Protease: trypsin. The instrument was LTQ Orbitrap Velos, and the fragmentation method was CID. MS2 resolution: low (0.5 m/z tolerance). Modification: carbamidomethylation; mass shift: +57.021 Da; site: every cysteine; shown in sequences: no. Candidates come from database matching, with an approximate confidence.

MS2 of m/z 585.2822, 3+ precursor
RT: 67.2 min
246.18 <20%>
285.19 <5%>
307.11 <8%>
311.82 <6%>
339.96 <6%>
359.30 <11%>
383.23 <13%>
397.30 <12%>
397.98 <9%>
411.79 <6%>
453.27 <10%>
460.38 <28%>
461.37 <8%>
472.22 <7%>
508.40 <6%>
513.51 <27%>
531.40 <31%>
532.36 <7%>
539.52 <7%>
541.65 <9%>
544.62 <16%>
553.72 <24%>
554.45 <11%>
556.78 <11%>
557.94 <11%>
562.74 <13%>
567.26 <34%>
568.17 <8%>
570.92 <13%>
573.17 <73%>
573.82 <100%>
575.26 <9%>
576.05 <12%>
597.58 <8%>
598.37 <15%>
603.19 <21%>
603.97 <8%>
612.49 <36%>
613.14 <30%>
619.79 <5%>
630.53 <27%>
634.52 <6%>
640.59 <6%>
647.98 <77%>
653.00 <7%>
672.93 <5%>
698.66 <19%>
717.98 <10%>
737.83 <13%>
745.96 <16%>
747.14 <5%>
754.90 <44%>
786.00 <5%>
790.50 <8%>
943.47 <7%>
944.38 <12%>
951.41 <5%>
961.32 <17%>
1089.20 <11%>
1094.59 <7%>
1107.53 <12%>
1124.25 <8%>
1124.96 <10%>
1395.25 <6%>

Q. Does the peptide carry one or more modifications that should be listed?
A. The answer is no.

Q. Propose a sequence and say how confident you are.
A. LNGGDWCGTYVATIAR
Assignment confidence: 0.99

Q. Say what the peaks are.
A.
* 246.18 = y2
* 359.30 = y3
* 460.38 = y4
* 531.40 = y5
* 630.53 = y6
* 397.30 = y7 2+
* 556.78 = y10 2+
* 285.19 = b3
* 961.32 = b9
* 562.74 = b10 2+
* 612.49 = b11 2+
* 647.98 = b12 2+
* 698.66 = b13 2+
* 754.90 = b14 2+
* 790.50 = b15 2+
* 1094.59 = y10-NH3
* 640.59 = y11-H2O 2+
* 943.47 = b9-H2O
* 944.38 = b9-NH3
* 472.22 = b9-H2O 2+
* 1107.53 = b10-NH3
* 553.72 = b10-H2O 2+
* 745.96 = b14-H2O 2+
* 461.37 = y4 isotope
* 532.36 = y5 isotope

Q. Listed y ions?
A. y2, y3, y4, y5, y6, y7 and y10.

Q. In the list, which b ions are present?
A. b3, b9, b10, b11, b12, b13, b14 and b15.